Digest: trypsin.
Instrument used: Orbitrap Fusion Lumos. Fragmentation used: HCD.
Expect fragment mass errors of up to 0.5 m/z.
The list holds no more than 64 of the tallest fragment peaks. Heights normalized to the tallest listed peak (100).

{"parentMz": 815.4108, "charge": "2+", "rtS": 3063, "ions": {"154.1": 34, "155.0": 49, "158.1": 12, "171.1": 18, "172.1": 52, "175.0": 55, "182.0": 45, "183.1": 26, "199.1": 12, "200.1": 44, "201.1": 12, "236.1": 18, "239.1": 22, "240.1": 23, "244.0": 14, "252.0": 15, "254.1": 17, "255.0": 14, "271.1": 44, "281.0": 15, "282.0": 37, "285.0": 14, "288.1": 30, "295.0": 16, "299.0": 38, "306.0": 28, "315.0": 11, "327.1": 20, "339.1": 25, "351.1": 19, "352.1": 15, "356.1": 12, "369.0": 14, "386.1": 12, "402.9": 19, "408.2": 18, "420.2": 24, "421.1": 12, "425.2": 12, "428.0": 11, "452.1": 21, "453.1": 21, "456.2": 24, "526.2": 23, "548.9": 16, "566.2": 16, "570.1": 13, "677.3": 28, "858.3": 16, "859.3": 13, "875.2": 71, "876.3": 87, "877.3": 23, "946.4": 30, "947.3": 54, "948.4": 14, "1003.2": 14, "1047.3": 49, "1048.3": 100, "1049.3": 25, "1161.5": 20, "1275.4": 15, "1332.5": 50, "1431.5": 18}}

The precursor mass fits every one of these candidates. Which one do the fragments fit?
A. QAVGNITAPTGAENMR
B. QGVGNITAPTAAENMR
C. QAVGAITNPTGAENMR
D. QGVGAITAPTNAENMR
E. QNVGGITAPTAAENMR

A fits best. The b and y ion matches total 11 for A, 6 for B, 9 for C, 7 for D and 5 for E.

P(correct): 99%
Peak assignments: y1-NH3 = 158.1 | a2 = 172.1 | y1 = 175.0 | b2-H2O = 182.0 | b2 = 200.1 | a3 = 271.1 | b3-H2O = 281.0 | b3-NH3 = 282.0 | y2-H2O = 288.1 | b3 = 299.0 | y2 = 306.0 | b4-NH3 = 339.1 | b4 = 356.1 | y3 = 420.2 | b5-H2O = 452.1 | b5-NH3 = 453.1 | b6-NH3 = 566.2 | y6 = 677.3 | y8-NH3 = 858.3 | y8 = 875.2 | y9 = 946.4 | y10 = 1047.3